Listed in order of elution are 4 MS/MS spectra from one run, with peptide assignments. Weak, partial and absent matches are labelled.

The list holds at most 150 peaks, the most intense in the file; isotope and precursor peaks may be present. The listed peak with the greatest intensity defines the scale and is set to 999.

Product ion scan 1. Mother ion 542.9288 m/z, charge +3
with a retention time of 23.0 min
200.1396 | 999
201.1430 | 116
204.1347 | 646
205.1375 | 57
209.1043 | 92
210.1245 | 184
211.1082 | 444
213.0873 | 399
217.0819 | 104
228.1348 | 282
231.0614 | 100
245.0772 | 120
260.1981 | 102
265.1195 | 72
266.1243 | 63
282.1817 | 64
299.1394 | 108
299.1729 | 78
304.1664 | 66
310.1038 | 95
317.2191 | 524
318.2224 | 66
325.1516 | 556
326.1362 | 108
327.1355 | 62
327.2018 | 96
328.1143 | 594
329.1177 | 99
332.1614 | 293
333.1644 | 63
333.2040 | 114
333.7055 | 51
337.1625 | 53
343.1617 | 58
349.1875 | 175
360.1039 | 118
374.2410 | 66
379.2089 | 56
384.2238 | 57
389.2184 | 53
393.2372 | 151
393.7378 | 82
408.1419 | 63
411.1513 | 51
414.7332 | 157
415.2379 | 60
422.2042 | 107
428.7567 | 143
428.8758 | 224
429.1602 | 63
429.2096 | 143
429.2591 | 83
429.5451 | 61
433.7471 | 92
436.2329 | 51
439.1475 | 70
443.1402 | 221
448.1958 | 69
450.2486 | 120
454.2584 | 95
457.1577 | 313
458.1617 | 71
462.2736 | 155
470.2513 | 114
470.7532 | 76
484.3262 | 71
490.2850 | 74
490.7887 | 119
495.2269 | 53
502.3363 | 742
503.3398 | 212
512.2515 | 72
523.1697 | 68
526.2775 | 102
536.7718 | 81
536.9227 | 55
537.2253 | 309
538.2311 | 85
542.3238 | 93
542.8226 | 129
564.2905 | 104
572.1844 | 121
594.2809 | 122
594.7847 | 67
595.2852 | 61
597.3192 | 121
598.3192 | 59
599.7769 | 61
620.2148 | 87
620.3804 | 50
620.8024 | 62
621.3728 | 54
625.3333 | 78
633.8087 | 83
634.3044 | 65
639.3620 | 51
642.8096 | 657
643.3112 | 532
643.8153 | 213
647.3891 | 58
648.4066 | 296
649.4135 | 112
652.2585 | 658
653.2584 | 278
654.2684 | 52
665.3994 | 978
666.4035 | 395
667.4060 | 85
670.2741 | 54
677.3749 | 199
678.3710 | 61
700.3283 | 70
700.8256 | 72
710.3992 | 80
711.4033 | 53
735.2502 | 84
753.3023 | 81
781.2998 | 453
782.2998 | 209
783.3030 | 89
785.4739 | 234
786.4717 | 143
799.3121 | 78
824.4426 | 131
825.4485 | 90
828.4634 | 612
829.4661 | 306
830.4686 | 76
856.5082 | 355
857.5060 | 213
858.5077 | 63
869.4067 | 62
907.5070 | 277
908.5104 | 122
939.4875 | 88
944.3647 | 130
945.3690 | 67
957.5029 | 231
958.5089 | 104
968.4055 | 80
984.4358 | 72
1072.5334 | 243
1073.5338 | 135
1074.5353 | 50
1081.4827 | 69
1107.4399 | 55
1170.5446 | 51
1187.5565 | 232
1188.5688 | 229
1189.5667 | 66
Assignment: QVDPDDEYYK[+57.0215]IGK
Assignment confidence: likely
Fragment matches: 200.1396 a2 | 201.1430 a2 isotope | 204.1347 y2 | 205.1375 y2 isotope | 210.1245 b2-H2O | 211.1082 b2-NH3 | 213.0873 internal DP | 217.0819 internal DE-CO | 228.1348 b2 | 231.0614 internal DD | 245.0772 internal DE | 299.1394 internal YY-CO | 317.2191 y3 | 318.2224 y3 isotope | 325.1516 b3-H2O | 326.1362 b3-NH3 | 327.1355 internal YY | 328.1143 internal DPD | 329.1177 internal DPD isotope | 333.2040 y5^2+ | 333.7055 y5^2+ isotope | 343.1617 b3 | 349.1875 internal YK[+57.0215] | 360.1039 internal DDE | 408.1419 internal DEY | 414.7332 y6^2+ | 415.2379 y6^2+ isotope | 422.2042 b4-H2O | 428.8758 y10^3+ | 429.2096 y10^3+ isotope | 429.5451 y10^3+ 2nd isotope | 443.1402 internal DPDD | 457.1577 internal PDDE | 458.1617 internal PDDE isotope | 462.2736 internal YK[+57.0215]I | 470.2513 y7-H2O^2+ | 470.7532 y7-H2O^2+ isotope | 484.3262 y4-H2O | 502.3363 y4 | 503.3398 y4 isotope | 512.2515 internal YYK[+57.0215] | 523.1697 internal DDEY | 536.7718 y8^2+ | 536.9227 p-H2O^3+ | 594.2809 y9^2+ | 594.7847 y9^2+ isotope | 595.2852 y9^2+ 2nd isotope | 625.3333 internal YYK[+57.0215]I | 633.8087 y10-H2O^2+ | 634.3044 y10-H2O^2+ isotope | 642.8096 y10^2+ | 643.3112 y10^2+ isotope | 643.8153 y10^2+ 2nd isotope | 652.2585 b6-H2O | 653.2584 b6-H2O isotope | 665.3994 y5 | 666.4035 y5 isotope | 667.4060 y5 2nd isotope | 670.2741 b6 | 700.3283 y11^2+ | 700.8256 y11^2+ isotope | 781.2998 b7-H2O | 782.2998 b7-H2O isotope | 783.3030 b7-H2O 2nd isotope | 799.3121 b7 | 828.4634 y6 | 829.4661 y6 isotope | 830.4686 y6 2nd isotope | 939.4875 y7-H2O | 944.3647 b8-H2O | 945.3690 b8-H2O isotope | 957.5029 y7 | 958.5089 y7 isotope | 1072.5334 y8 | 1073.5338 y8 isotope | 1074.5353 y8 2nd isotope | 1170.5446 y9-NH3 | 1187.5565 y9 | 1188.5688 y9 isotope | 1189.5667 y9 2nd isotope

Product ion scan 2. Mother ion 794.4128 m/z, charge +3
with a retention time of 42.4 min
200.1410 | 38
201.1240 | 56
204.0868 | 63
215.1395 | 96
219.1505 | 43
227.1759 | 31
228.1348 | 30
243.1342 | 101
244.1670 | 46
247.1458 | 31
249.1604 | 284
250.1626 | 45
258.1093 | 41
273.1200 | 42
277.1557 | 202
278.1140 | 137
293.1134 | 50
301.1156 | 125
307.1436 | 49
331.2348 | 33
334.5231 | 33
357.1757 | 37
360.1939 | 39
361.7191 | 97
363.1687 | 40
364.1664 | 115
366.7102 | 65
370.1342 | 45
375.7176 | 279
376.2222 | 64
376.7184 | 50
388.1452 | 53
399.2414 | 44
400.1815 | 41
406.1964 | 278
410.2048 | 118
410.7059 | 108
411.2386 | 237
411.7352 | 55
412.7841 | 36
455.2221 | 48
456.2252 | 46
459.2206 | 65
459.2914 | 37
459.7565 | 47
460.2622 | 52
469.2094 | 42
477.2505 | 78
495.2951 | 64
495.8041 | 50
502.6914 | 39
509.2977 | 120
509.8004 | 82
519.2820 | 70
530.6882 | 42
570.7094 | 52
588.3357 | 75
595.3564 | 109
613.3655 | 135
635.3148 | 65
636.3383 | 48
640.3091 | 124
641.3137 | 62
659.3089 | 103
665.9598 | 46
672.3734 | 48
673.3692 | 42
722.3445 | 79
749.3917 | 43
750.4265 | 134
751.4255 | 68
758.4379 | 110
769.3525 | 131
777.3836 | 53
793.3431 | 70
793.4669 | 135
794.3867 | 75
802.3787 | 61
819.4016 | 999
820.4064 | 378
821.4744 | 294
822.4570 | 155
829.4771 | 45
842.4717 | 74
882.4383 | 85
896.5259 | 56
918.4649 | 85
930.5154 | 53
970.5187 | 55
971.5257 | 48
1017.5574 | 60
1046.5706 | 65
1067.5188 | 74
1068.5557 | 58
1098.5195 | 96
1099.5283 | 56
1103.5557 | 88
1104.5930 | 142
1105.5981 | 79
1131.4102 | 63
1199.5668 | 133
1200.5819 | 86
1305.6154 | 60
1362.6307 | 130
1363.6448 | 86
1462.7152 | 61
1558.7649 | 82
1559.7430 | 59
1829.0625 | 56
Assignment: RLEITHAPVYTSELEYIGC[+57.0215]K selected as M+2
Assignment confidence: confident
Mods: carbamidomethylation on C19; Molecular formula: C106H167N27O33S; Backbone bonds with an ion: 14 of 19
Fragment matches: 307.1436 y2 | 360.1939 internal PVY | 364.1664 y3 | 366.7102 b6-H2O^2+ | 375.7176 b6^2+ | 376.2222 b6^2+ isotope | 399.2414 b3 | 406.1964 internal LEY | 411.2386 b7^2+ | 459.7565 b8^2+ | 460.2622 b8^2+ isotope | 477.2505 y4 | 495.2951 b4-NH3 | 509.2977 b9^2+ | 509.8004 b9^2+ isotope | 519.2820 internal LEYI | 595.3564 b5-H2O | 613.3655 b5 | 640.3091 y5 | 641.3137 y5 isotope | 722.3445 y12-H2O^2+ | 749.3917 b13^2+ | 750.4265 b6 | 751.4255 b6 isotope | 769.3525 y6 | 793.4669 a7 | 821.4744 b7 | 882.4383 y7 | 1098.5195 y9 | 1099.5283 y9 isotope | 1103.5557 y19-NH3^2+ | 1199.5668 y10 | 1362.6307 y11 | 1363.6448 y11 isotope | 1558.7649 y13

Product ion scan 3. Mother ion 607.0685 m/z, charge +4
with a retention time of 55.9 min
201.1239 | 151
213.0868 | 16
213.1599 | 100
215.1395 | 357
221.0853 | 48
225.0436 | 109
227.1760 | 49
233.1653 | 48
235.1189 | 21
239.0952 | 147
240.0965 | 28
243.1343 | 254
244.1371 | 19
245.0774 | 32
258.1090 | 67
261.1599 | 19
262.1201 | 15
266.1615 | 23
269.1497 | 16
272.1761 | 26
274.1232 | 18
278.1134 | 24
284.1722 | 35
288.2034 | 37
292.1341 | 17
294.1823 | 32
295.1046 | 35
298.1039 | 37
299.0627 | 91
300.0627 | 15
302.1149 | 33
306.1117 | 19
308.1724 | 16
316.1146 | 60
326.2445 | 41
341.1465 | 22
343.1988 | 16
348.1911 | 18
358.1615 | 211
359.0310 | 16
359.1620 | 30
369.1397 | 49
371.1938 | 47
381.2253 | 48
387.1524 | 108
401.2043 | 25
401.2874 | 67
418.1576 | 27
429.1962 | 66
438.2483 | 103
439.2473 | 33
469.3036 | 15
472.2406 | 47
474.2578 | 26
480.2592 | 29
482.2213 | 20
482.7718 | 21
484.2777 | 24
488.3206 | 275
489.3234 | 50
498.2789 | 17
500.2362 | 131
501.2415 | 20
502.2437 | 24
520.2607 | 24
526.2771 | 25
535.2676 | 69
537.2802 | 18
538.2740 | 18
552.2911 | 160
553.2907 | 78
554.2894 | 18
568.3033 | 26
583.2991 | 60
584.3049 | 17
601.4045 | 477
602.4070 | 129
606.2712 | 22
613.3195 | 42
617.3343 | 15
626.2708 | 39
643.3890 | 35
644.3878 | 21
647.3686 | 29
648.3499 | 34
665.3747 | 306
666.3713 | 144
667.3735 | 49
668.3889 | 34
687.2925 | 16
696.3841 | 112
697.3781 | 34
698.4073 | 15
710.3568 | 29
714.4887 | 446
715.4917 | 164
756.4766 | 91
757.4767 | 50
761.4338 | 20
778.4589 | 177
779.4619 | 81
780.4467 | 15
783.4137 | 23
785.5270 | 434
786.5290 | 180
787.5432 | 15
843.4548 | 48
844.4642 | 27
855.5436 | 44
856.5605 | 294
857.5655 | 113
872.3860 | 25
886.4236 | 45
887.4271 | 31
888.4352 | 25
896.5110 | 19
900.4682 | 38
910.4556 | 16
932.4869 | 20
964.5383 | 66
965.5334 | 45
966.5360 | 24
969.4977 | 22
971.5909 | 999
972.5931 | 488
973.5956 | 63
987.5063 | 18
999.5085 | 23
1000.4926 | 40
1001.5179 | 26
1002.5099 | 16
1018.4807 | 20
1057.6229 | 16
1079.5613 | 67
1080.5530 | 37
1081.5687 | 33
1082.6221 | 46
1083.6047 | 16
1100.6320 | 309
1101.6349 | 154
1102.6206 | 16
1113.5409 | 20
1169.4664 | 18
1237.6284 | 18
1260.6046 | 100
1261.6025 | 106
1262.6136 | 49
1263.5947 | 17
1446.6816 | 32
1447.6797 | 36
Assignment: TVFLQHGIFGSSADWIINGPHK selected as M+1
Assignment confidence: confident
Mods: none; Molecular formula: C113H166N30O30; Backbone bonds with an ion: 13 of 21
Fragment matches: 201.1239 b2 | 266.1615 y2-H2O | 284.1722 y2 | 348.1911 b3 | 381.2253 y3 | 438.2483 y4 | 439.2473 y4 isotope | 474.2578 y8-NH3^2+ | 482.7718 y8^2+ | 535.2676 y5-NH3 | 552.2911 y5 | 553.2907 y5 isotope | 554.2894 y5 2nd isotope | 648.3499 y6-NH3 | 665.3747 y6 | 761.4338 y7-NH3 | 778.4589 y7 | 779.4619 y7 isotope | 783.4137 b7 | 896.5110 b8 | 964.5383 y8 | 965.5334 y8 isotope | 966.5360 y8 2nd isotope | 1079.5613 y9 | 1237.6284 y11

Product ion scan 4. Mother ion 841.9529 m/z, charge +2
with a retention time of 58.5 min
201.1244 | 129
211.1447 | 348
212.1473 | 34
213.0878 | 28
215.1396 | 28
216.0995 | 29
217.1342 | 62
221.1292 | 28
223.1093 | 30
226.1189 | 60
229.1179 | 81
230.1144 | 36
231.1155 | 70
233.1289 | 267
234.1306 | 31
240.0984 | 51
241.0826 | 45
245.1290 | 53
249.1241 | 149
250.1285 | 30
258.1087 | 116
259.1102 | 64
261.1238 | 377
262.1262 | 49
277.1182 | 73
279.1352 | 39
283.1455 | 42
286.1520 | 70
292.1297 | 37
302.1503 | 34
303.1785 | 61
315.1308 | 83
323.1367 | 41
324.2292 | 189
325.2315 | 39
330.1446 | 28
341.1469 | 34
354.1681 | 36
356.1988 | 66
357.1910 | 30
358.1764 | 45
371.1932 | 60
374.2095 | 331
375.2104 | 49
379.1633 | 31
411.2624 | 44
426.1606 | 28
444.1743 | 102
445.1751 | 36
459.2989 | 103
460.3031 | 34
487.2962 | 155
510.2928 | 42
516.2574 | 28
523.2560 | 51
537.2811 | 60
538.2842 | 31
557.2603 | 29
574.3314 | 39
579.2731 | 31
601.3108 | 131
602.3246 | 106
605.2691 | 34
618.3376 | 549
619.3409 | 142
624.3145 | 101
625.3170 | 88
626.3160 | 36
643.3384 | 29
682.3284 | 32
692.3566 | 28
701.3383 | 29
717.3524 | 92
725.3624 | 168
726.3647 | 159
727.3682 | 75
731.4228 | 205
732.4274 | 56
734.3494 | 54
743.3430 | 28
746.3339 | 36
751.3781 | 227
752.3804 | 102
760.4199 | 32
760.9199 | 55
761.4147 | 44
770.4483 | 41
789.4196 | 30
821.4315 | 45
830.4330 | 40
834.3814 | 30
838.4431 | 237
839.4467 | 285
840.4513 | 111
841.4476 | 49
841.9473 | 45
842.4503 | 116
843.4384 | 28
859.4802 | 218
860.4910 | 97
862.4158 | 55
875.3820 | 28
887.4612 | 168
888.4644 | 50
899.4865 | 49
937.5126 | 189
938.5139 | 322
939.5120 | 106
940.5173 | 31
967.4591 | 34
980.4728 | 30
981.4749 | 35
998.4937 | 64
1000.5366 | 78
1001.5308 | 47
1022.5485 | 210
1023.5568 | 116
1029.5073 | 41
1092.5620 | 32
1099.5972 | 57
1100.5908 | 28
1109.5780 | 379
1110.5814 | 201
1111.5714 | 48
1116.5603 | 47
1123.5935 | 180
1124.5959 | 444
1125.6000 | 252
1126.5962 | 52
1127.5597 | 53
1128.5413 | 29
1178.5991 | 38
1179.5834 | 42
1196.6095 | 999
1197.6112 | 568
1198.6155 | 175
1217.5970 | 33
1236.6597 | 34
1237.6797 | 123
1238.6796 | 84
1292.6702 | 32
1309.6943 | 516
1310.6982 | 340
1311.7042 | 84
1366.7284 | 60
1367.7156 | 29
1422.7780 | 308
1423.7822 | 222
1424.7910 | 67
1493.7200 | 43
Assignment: YPLLSSYQLPFAQR
Assignment confidence: confident
Mods: none; Molecular formula: C80H119N19O21; Backbone bonds with an ion: 11 of 13
Fragment matches: 201.1244 internal LS | 211.1447 internal PL | 212.1473 internal PL isotope | 217.1342 internal PF-CO | 233.1289 a2 | 234.1306 a2 isotope | 245.1290 internal PF | 261.1238 b2 | 262.1262 b2 isotope | 286.1520 y2-NH3 | 292.1297 internal YQ | 303.1785 y2 | 324.2292 internal PLL | 325.2315 internal PLL isotope | 356.1988 b3-H2O | 357.1910 y3-NH3 | 374.2095 b3 | 375.2104 b3 isotope | 379.1633 internal SYQ | 411.2624 internal PLLS | 459.2989 a4 | 460.3031 a4 isotope | 487.2962 b4 | 574.3314 b5 | 601.3108 y5-NH3 | 618.3376 y5 | 619.3409 y5 isotope | 731.4228 y6 | 732.4274 y6 isotope | 760.4199 y13^2+ | 760.9199 y13^2+ isotope | 761.4147 y13^2+ 2nd isotope | 841.9473 p^2+ | 859.4802 y7 | 860.4910 y7 isotope | 1022.5485 y8 | 1023.5568 y8 isotope | 1109.5780 y9 | 1110.5814 y9 isotope | 1178.5991 y10-H2O | 1179.5834 y10-NH3 | 1196.6095 y10 | 1197.6112 y10 isotope | 1198.6155 y10 2nd isotope | 1292.6702 b11-NH3 | 1309.6943 b11 | 1310.6982 b11 isotope | 1311.7042 b11 2nd isotope | 1422.7780 y12 | 1423.7822 y12 isotope | 1424.7910 y12 2nd isotope

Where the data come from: The biological source of the sample is Galleria mellonella. The study asks whether wax worm (Galleria mellonella larva) saliva and its enzymes oxidize and depolymerize polyethylene. Saliva proteins were profiled by shotgun proteomics, and fractions from size exclusion and ion exchange chromatography were analysed to narrow down candidate oxidases. Sample conditions: material: saliva; time: larva; medium: beeswax. The digestion used trypsin. The peptides were measured on Q Exactive HF.